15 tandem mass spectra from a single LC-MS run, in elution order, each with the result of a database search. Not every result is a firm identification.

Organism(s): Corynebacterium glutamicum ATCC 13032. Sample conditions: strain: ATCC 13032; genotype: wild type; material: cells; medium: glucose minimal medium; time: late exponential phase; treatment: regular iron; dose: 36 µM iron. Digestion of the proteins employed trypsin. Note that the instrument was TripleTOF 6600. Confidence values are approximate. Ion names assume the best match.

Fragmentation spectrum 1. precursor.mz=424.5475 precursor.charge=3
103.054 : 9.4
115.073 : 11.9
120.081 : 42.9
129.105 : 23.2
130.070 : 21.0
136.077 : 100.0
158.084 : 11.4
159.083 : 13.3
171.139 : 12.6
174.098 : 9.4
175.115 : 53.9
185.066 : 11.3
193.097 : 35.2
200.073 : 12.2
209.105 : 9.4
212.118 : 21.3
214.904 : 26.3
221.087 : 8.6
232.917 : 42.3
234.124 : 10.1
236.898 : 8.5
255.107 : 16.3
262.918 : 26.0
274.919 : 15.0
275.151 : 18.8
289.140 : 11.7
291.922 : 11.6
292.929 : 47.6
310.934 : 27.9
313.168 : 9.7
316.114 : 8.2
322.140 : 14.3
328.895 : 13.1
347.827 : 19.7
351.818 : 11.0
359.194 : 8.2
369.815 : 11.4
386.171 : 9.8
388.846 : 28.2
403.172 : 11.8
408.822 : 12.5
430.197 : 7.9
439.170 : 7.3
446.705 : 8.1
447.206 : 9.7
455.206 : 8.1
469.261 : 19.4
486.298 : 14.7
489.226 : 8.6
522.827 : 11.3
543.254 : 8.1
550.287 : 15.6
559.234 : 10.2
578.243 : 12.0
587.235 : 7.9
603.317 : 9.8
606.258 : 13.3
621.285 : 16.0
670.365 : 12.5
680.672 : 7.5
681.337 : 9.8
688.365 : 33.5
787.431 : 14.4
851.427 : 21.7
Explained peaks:
m/z 136.077: Imm-Y
m/z 688.365: y6-CH4SO+
m/z 851.427: y7+
m/z 787.431: y7-CH4SO+
m/z 322.140: b3+
Peptide matches:
  TGYVVSDKM(+15.99)QK	tentative
Neutral mass: 1270.621 Da

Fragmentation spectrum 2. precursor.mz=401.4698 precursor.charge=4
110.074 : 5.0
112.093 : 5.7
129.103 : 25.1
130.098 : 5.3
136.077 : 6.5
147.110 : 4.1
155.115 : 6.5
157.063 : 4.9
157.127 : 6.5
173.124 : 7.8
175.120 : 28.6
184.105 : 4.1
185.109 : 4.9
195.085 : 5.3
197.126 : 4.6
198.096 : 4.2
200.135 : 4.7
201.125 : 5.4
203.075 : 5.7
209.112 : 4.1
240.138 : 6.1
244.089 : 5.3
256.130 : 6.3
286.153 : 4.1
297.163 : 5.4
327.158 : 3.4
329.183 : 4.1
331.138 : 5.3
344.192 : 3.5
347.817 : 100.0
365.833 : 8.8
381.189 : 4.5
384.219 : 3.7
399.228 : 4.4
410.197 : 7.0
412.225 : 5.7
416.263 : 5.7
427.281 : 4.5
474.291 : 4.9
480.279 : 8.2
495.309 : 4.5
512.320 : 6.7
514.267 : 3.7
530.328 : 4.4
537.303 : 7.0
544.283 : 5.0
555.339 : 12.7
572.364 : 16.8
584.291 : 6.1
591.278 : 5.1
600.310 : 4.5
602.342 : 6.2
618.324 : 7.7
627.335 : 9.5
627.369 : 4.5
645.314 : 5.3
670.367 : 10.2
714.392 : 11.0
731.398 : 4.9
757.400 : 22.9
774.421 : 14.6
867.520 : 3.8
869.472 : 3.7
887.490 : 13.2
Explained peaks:
m/z 175.120: y1+
m/z 757.400: y6-NH3+
m/z 572.364: y4+
m/z 774.421: y6+
m/z 887.490: y7+
m/z 555.339: y4-NH3+
m/z 670.367: y5-NH3+
m/z 412.225: b4-H2O+
m/z 645.314: b6+
m/z 544.283: b5+
m/z 427.281: y3-NH3+
m/z 329.183: b3+
m/z 344.192: y5++
Peptide matches:
  AKETNTAISDQIRR	confident
Theoretical neutral mass: 1601.8485 Da | Source protein: Uncharacterized protein (Cgl0535, Q8NSY0) | Neutral mass: 1601.850 Da

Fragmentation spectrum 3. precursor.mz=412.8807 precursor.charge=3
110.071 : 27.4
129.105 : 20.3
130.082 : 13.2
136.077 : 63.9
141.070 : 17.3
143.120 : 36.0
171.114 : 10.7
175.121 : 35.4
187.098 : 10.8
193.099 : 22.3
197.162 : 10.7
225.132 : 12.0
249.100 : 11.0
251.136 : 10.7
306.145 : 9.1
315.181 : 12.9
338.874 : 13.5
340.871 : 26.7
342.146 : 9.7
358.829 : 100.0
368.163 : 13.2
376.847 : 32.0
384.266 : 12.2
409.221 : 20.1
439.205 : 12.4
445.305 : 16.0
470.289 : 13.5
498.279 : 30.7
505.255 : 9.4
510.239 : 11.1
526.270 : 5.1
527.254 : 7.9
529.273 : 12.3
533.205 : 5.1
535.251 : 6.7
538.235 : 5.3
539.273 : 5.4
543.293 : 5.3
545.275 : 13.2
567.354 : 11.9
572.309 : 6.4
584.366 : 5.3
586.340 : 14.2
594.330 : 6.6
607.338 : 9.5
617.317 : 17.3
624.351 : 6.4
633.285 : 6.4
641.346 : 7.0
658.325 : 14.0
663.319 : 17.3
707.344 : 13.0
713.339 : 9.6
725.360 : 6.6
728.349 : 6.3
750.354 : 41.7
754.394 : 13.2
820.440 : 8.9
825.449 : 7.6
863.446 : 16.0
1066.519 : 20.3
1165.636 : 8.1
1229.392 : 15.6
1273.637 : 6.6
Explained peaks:
m/z 136.077: Imm-Y
m/z 750.354: y6-NH3+
m/z 143.120: a2+
m/z 175.121: y1+
m/z 1066.519: y9+
m/z 409.221: y3+
m/z 663.319: y5-NH3+
m/z 863.446: y7-NH3+
m/z 171.114: b2+
m/z 505.255: y8++
m/z 539.273: b6-H2O+
Peptide matches:
  AVGEISRDYAR	fairly confident
Theoretical neutral mass: 1235.6258 Da | Source protein: assimilatory sulfite reductase (ferredoxin) (Cgl2817, Q8NLW9) | Neutral mass: 1235.620 Da

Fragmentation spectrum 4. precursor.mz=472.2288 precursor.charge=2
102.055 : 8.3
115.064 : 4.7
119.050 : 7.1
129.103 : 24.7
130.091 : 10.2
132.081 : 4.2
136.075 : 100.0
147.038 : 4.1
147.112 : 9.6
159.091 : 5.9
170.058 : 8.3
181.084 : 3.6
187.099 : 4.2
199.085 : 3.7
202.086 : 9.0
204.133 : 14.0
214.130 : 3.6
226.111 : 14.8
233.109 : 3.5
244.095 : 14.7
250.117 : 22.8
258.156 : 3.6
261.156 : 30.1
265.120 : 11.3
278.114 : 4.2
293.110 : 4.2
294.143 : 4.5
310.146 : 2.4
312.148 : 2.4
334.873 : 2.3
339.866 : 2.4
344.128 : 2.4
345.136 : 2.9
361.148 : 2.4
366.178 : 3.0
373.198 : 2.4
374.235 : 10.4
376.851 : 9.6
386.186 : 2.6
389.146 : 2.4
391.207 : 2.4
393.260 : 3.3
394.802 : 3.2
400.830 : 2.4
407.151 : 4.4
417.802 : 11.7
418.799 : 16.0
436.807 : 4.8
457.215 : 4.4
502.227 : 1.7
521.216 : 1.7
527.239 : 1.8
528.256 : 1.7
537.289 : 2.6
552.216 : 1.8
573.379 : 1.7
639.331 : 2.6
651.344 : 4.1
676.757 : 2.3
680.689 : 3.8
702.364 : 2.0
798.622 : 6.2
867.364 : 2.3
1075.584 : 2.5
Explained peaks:
m/z 136.075: Imm-Y
m/z 261.156: y3+
m/z 129.103: y1-H2O+
m/z 250.117: NY-CO internal
m/z 204.133: y2+
m/z 265.120: a2+
m/z 374.235: y4+
m/z 147.112: y1+
m/z 102.055: Imm-E
m/z 407.151: b3+
m/z 278.114: NY internal
m/z 293.110: b2+
m/z 651.344: y6+
m/z 537.289: y5+
m/z 389.146: b3-H2O+
m/z 552.216: b4-H2O+
Peptide matches:
  YENYIGGK	confident
Theoretical neutral mass: 942.4447 Da | Source protein: NAD-dependent aldehyde dehydrogenases (Cgl2796, Q8NLZ0) | Neutral mass: 942.443 Da

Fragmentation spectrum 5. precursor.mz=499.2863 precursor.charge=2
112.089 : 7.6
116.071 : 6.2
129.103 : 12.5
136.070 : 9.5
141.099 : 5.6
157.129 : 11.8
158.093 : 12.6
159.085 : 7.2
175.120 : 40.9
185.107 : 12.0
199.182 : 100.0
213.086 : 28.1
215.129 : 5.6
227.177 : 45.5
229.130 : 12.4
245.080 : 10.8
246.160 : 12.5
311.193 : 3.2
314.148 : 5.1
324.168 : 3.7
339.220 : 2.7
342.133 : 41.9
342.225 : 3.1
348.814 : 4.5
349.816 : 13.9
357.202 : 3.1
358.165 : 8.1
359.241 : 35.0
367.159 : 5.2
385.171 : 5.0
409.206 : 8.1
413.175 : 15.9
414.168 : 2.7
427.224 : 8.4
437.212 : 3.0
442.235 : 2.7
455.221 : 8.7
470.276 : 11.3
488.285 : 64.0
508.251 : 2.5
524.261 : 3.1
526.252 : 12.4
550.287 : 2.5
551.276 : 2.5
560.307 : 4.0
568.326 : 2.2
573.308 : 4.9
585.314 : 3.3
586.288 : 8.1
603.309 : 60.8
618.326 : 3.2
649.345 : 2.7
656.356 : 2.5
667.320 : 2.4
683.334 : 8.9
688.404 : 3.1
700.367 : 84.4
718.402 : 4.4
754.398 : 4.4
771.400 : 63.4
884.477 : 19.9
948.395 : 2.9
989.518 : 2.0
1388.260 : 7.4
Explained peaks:
m/z 199.182: a2+
m/z 700.367: y6+
m/z 488.285: y4+
m/z 771.400: y7+
m/z 603.309: y5+
m/z 227.177: b2+
m/z 342.133: PDE internal
m/z 175.120: y1+
m/z 359.241: y3+
m/z 213.086: PD internal
m/z 884.477: y8+
m/z 158.093: y1-NH3+
m/z 246.160: y2+
m/z 229.130: y2-NH3+
m/z 526.252: PDEIA internal
m/z 470.276: y4-H2O+
m/z 245.080: DE internal
m/z 683.334: y6-NH3+
m/z 586.288: y5-NH3+
m/z 358.165: DEI internal
m/z 112.089: Imm-R-NH3
Peptide matches:
  ILAPDEIAR	confident
Theoretical neutral mass: 996.5604 Da | Source protein: Acyl-CoA synthetases (AMP-forming)/AMP-acid ligases II (Cgl2872, Q8NLR6) | Neutral mass: 996.558 Da

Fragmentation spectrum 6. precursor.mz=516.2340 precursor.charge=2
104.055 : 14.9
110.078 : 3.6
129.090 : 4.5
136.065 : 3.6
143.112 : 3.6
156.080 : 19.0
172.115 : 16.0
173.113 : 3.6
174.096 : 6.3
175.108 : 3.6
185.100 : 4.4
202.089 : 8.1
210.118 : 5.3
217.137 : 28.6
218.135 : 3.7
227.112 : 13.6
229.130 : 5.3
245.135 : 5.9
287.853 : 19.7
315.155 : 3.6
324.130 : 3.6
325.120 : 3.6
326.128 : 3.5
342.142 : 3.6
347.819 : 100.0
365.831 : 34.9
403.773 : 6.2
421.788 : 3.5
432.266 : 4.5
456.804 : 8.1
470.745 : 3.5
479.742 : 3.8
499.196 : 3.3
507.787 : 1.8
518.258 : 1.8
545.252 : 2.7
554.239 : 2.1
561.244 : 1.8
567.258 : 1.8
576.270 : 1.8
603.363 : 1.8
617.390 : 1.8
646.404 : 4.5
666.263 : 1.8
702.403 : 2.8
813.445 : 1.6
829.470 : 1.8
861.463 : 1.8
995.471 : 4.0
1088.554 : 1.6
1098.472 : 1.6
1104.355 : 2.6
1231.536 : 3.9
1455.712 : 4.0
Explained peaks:
m/z 217.137: a2+
m/z 104.055: Imm-M
m/z 227.112: y2+
m/z 245.135: b2+
m/z 324.130: y3-H2O+
m/z 342.142: y3+
Peptide matches:
  MISNMLDAH	fairly confident
Theoretical neutral mass: 1030.4576 Da | Source protein: Transcriptional regulators (Cgl2651, Q8NMC7) | Neutral mass: 1030.453 Da

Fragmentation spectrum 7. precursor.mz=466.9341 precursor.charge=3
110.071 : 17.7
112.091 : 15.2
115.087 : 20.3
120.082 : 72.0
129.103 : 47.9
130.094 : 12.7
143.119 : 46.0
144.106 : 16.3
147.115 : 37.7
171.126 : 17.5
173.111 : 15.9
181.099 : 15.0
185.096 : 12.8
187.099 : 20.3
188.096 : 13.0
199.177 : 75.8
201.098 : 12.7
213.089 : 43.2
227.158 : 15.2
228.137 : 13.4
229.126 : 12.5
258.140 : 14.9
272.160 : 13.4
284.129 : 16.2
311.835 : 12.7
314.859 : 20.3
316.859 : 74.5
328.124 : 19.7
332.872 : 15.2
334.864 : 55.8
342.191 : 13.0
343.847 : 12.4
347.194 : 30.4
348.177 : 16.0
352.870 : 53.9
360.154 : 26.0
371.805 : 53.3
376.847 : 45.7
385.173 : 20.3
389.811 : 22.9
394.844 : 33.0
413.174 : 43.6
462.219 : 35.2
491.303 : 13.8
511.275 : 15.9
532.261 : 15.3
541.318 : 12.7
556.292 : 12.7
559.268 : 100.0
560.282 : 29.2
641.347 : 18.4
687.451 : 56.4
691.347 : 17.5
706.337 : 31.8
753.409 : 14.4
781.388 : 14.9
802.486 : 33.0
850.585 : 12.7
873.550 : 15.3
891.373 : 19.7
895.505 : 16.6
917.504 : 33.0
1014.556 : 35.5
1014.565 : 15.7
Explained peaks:
m/z 687.451: y6+
m/z 129.103: y1-H2O+
m/z 143.119: a2+
m/z 147.115: y1+
m/z 1014.556: y9+
m/z 917.504: y8+
Peptide matches:
  LGLTPDDVRVVSK	fairly confident
Theoretical neutral mass: 1397.7878 Da | Source protein: 3-oxoacyl-(Acyl-carrier-protein) synthase (Cgl0836, Q8NS46) | Neutral mass: 1397.780 Da

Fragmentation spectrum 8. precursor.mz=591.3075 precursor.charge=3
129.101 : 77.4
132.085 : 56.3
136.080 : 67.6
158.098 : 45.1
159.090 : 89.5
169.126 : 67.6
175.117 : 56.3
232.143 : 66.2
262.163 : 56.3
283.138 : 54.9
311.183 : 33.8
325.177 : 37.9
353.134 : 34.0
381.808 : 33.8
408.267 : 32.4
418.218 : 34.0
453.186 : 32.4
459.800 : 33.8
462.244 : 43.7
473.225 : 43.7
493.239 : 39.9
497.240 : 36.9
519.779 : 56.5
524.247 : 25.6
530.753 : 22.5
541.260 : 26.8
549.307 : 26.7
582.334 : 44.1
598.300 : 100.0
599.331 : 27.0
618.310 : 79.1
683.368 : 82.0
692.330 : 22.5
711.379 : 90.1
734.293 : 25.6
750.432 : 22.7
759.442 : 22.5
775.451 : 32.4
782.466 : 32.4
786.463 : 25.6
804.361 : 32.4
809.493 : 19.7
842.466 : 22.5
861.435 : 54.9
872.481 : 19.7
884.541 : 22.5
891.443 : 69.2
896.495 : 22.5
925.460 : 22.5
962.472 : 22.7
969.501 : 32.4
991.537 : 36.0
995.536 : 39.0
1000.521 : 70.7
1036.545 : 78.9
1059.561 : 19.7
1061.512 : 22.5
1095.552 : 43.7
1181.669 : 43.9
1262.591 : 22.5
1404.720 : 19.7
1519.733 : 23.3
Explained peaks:
m/z 598.300: b6+
m/z 711.379: b7+
m/z 159.090: Imm-W
m/z 618.310: y6+
m/z 232.143: y2+
m/z 175.117: y1+
m/z 861.435: y8+
m/z 473.225: y9-NH3++
m/z 524.247: b5-NH3+
m/z 962.472: y9+
Peptide matches:
  RPATDGIVTGWGTIDGR	fairly confident
Theoretical neutral mass: 1770.9013 Da | Source protein: Detergent sensitivity rescuer dtsR1 (Cgl0708, Q8NSG7) | Neutral mass: 1770.901 Da

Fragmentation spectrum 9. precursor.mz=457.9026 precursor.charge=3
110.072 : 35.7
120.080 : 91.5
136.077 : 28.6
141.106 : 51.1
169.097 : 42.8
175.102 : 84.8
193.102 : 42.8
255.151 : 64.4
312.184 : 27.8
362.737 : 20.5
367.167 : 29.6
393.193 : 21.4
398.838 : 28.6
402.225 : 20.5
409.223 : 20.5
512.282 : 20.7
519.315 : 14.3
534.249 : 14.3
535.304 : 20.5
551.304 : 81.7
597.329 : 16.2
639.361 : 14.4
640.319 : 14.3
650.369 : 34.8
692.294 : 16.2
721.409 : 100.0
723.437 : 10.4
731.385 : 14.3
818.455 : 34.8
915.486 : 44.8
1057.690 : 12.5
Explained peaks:
m/z 721.409: y7+
m/z 120.080: Imm-F
m/z 551.304: y5+
m/z 110.072: Imm-H
m/z 650.369: y6+
m/z 818.455: y8+
m/z 136.077: Imm-Y
m/z 409.223: y3+
Peptide matches:
  GYFWPAVAAHPR	fairly confident
Theoretical neutral mass: 1370.6884 Da | Source protein: IMP dehydrogenase/GMP reductase (Cgl0604, Q8NSR4) | Neutral mass: 1370.686 Da

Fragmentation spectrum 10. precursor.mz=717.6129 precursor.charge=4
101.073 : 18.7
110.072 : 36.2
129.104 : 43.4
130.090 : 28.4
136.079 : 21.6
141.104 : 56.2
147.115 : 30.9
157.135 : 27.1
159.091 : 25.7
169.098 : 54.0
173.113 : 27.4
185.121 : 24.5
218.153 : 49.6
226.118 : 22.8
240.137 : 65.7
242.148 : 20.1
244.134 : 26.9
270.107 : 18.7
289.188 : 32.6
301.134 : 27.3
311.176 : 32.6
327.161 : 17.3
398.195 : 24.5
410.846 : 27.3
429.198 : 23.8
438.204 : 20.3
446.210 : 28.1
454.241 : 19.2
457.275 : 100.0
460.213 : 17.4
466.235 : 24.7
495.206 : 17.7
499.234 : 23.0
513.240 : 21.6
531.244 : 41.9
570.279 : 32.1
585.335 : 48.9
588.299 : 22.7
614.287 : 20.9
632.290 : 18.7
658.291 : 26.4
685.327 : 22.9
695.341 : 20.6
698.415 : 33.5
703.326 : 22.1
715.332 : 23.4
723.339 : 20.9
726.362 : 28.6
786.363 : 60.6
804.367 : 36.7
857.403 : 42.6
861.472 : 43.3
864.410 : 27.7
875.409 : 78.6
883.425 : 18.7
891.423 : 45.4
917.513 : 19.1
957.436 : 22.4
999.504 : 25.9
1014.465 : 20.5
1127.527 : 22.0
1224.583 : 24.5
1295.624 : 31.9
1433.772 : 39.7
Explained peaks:
m/z 457.275: y5+
m/z 875.409: b9+
m/z 786.363: b8-H2O+
m/z 141.104: PA-CO internal
m/z 169.098: PA internal
m/z 218.153: y2+
m/z 585.335: y7+
m/z 861.472: y9+
m/z 857.403: b9-H2O+
m/z 531.244: b5+
m/z 804.367: b8+
m/z 110.072: Imm-H
m/z 698.415: y8+
m/z 289.188: y3+
m/z 147.115: y1+
m/z 159.091: Imm-W
m/z 429.198: b9-H2O++
m/z 685.327: b7-H2O+
m/z 226.118: QP internal
m/z 703.326: b7+
m/z 513.240: b5-H2O+
m/z 614.287: b6-H2O+
m/z 438.204: b9++
m/z 242.148: LQ internal
m/z 270.107: b3-H2O+
m/z 632.290: b6+
m/z 495.206: NGWH internal
Peptide matches:
  ASEKDTATALQPALDNGWHYIGAPAAAK	fairly confident
Theoretical neutral mass: 2866.4250 Da | Source protein: Exonuclease III (Cgl0671, Q8NSK0) | Neutral mass: 2866.422 Da

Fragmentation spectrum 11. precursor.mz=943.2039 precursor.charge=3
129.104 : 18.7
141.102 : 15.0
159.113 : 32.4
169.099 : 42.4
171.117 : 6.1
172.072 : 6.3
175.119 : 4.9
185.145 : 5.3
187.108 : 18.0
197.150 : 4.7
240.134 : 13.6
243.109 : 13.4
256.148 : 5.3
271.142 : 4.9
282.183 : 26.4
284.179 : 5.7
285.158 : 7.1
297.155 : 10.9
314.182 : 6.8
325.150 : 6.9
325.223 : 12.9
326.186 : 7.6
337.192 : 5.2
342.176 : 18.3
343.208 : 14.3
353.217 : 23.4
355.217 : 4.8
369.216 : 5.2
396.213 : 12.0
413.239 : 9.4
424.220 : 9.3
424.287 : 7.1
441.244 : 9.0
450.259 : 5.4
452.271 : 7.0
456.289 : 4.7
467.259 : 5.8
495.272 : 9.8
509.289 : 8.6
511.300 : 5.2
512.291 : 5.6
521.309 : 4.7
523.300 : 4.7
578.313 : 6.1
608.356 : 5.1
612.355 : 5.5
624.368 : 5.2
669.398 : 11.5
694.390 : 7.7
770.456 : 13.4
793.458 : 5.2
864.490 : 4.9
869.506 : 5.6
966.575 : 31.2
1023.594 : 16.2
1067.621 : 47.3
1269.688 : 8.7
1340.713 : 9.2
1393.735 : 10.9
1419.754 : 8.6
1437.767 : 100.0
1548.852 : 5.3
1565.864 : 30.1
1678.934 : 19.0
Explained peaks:
m/z 1437.767: y15+
m/z 1067.621: y11+
m/z 169.099: b2-H2O+
m/z 159.113: a2+
m/z 966.575: y10+
m/z 1565.864: y16+
m/z 282.183: PAL internal
m/z 353.217: APAL internal
m/z 1678.934: y17+
m/z 342.176: AVGN internal
m/z 187.108: b2+
m/z 343.208: y3+
m/z 240.134: b3-H2O+
m/z 770.456: y8+
m/z 243.109: GNA internal
m/z 669.398: y7+
m/z 1340.713: y14+
m/z 1269.688: y13+
m/z 1419.754: y15-H2O+
m/z 326.186: y3-NH3+
m/z 285.158: NAV internal
m/z 172.072: GN internal
m/z 869.506: y9+
m/z 1548.852: y16-NH3+
m/z 337.192: b4-H2O+
m/z 175.119: y1+
m/z 271.142: VGN internal
m/z 456.289: y4+
m/z 521.309: b6-H2O+
Peptide matches:
  SVAPALAVGNAVVIKPASDTPVTGGVIPAR	fairly confident
Theoretical neutral mass: 2826.5967 Da | Source protein: Vanillin dehydrogenase (vdh, Q8NMB0) | Neutral mass: 2826.590 Da

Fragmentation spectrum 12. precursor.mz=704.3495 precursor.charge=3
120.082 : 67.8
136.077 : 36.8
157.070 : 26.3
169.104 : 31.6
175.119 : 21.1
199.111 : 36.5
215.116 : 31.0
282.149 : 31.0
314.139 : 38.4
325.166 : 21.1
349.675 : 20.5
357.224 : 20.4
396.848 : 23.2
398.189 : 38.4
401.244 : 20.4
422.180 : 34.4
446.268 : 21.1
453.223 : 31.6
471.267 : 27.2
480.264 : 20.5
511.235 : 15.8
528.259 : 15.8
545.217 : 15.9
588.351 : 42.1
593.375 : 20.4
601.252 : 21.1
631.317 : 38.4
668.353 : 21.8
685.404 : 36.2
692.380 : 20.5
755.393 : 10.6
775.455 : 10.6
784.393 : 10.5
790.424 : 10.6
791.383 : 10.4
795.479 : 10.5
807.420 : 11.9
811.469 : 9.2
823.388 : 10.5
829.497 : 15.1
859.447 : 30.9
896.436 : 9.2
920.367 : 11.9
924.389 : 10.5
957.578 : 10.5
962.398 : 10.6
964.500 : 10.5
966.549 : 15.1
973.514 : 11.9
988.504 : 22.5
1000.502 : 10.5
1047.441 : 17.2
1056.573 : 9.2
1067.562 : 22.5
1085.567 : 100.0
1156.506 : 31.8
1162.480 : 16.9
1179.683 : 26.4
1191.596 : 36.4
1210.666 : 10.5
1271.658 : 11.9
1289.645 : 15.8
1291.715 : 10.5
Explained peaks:
m/z 1085.567: y11+
m/z 120.082: Imm-F
m/z 588.351: y6+
m/z 685.404: y7+
m/z 859.447: y9+
m/z 1067.562: y11-H2O+
m/z 988.504: y10+
m/z 175.119: y1+
m/z 446.268: y4+
m/z 357.224: y3-H2O+
m/z 545.217: b6-NH3+
m/z 1289.645: y13+
m/z 1271.658: y13-H2O+
m/z 755.393: y8-NH3+
Peptide matches:
  SNSSSVFLGFPESSPAAASIR	fairly confident
Theoretical neutral mass: 2110.0331 Da | Source protein: DUF3109 family protein (Cgl0407, Q8NTA0) | Neutral mass: 2110.027 Da

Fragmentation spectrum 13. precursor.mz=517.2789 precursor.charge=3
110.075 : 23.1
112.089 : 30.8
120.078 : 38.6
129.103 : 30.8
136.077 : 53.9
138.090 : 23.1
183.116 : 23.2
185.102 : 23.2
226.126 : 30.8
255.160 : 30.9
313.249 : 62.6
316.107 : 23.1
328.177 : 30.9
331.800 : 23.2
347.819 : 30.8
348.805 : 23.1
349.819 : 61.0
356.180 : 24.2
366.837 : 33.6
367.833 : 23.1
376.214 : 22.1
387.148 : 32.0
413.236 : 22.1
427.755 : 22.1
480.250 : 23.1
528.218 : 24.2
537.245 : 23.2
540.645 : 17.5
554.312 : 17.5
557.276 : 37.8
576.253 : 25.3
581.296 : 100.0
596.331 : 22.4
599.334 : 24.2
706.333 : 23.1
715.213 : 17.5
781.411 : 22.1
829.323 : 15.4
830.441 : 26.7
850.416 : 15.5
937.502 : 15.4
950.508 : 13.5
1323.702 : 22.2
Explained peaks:
m/z 581.296: y5+
m/z 120.078: Imm-F
m/z 480.250: y4+
m/z 413.236: b4+
m/z 781.411: y7+
m/z 937.502: y9+
Peptide matches:
  ALLDEAGVTVTSFAR	fairly confident
Theoretical neutral mass: 1548.8148 Da | Source protein: Elongation factor Ts (tsf, Q8NP02) | Neutral mass: 1548.815 Da

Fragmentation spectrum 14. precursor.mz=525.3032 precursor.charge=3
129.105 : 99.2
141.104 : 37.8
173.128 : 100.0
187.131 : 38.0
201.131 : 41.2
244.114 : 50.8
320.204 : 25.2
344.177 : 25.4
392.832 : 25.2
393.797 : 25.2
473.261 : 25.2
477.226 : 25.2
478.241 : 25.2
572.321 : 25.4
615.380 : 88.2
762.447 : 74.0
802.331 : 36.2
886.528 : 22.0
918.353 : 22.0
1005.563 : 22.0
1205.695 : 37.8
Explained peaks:
m/z 173.128: a2+
m/z 615.380: y5+
m/z 762.447: y6+
m/z 187.131: y3++
m/z 1205.695: y10+
m/z 1005.563: y8+
Peptide matches:
  TVAPSLDKFLEVVR	fairly confident
Theoretical neutral mass: 1572.8875 Da | Source protein: Small ribosomal subunit protein bS6 (rpsF, Q8NLF9) | Neutral mass: 1572.888 Da

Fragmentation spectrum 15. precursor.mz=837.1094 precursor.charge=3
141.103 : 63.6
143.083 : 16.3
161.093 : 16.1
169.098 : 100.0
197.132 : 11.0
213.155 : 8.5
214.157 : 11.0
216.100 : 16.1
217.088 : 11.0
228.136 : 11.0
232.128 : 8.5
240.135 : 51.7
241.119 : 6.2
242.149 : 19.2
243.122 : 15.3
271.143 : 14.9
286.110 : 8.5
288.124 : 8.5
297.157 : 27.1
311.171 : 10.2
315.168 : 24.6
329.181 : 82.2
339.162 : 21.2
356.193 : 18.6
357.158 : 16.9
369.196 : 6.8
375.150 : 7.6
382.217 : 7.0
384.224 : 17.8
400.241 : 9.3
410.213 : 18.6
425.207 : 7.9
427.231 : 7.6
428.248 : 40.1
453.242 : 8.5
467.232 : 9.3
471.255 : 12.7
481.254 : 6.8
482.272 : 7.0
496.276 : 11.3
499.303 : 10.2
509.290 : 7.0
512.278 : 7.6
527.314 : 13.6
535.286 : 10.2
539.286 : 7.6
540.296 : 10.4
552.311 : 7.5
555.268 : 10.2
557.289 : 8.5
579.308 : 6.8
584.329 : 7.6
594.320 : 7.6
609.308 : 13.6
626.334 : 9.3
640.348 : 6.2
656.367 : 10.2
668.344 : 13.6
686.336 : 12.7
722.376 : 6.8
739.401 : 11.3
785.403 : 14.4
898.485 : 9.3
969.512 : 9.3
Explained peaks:
m/z 169.098: b2-H2O+
m/z 329.181: y4+
m/z 240.135: PAA internal
m/z 428.248: b4+
m/z 297.157: b3-H2O+
m/z 315.168: b3+
m/z 356.193: QLN internal
m/z 384.224: IAAQ internal
m/z 143.083: y2-H2O+
m/z 161.093: y2+
m/z 785.403: b7+
m/z 527.314: b5+
m/z 311.171: y4-H2O+
m/z 656.367: b6+
m/z 898.485: b8+
m/z 969.512: b9+
m/z 232.128: y3+
m/z 375.150: ASSE internal
m/z 427.231: AQLN internal
Peptide matches:
  VSQLVEEIAAQLNQLASSEAVPAAA	fairly confident
Theoretical neutral mass: 2508.3071 Da | Source protein: ABC-type transporter, periplasmic component (Cgl2114, Q8NNS3) | Neutral mass: 2508.306 Da